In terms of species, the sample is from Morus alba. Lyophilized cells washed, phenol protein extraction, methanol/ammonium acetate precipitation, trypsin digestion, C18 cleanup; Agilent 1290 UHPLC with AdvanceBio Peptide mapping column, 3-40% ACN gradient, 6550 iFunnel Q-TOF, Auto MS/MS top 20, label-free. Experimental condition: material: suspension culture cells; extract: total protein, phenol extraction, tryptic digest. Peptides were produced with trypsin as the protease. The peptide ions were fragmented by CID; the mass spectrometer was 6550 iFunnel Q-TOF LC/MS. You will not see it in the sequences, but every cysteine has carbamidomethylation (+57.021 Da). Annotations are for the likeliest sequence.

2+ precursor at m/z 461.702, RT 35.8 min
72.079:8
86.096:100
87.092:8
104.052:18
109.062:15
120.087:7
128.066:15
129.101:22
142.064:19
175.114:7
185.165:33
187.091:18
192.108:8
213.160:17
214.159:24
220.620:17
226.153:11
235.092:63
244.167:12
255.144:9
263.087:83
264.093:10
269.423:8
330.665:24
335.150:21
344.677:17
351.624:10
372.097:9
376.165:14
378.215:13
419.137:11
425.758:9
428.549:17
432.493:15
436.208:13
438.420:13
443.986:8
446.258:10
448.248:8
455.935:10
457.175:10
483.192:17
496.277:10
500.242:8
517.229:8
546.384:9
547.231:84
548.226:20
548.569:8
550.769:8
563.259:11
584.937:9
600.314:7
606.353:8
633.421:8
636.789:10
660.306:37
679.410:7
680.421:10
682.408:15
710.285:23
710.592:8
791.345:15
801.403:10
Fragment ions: 335.150: y2 +CR; 547.231: y4 +PD; 660.306: y5 +I; 330.665: y5++; 791.345: y6 +M; 263.087: b2 +MM; 235.092: a2; 86.096: imm(L/I); 104.052: imm(M)
Peptide call: MMIPDCR [0.90]
Modifications: only the fixed ones | Calculated monoisotopic mass: 921.3871 Da | Explained intensity: 40% | Bond coverage: 4 of 6 | Protein: Tubulin-specific chaperone A (L484_023817, W9R525) | Location: 61-67 | Measured neutral mass: 921.389 Da